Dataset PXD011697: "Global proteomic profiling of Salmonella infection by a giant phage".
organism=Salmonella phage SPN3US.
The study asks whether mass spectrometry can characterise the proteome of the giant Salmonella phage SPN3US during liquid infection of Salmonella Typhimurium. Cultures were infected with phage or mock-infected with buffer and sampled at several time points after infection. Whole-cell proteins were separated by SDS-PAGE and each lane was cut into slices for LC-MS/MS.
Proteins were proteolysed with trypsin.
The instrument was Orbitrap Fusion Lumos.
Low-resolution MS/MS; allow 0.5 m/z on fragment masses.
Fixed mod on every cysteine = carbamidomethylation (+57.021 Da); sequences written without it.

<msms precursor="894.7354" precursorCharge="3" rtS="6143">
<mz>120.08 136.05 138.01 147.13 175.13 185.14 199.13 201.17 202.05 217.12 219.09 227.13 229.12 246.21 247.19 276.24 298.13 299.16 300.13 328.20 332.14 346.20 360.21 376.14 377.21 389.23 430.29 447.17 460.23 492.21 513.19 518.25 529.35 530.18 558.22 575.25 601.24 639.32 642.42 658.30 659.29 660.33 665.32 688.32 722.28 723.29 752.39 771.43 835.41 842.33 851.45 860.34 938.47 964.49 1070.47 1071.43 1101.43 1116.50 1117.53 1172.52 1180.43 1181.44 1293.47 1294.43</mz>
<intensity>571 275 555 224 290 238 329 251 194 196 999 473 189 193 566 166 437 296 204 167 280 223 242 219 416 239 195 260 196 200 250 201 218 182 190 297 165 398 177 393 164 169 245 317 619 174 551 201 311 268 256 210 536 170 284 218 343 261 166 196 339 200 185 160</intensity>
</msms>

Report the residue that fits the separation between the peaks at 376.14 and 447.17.
The step is 71.03; alanine (A) has residue mass 71.04 and matches it.

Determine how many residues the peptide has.
23 residues.

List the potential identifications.
FVEAMNDDFNTPEAYSVLFDMAR, 99%

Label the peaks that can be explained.
m/z 120.08: F immonium
m/z 136.05: Y immonium
m/z 175.13: y1
m/z 219.09: a2
m/z 229.12: b2-18 or y2-17
m/z 246.21: y2
m/z 247.19: b2
m/z 360.21: y3-17
m/z 376.14: b3
m/z 377.21: y3
m/z 447.17: b4
m/z 492.21: y4
m/z 639.32: y5
m/z 752.39: y6
m/z 851.45: y7
m/z 938.47: y8
m/z 1101.43: y9
m/z 1172.52: y10

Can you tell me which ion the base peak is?
m/z 219.09 represents a2, namely the first 2 residues (FV), charge 1+, minus CO.

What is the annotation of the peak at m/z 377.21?
You are looking at y3 at m/z 377.21, which corresponds to the last 3 residues (MAR), charge 1+.

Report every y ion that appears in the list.
y1, y2, y3, y4, y5, y6, y7, y8, y9 and y10.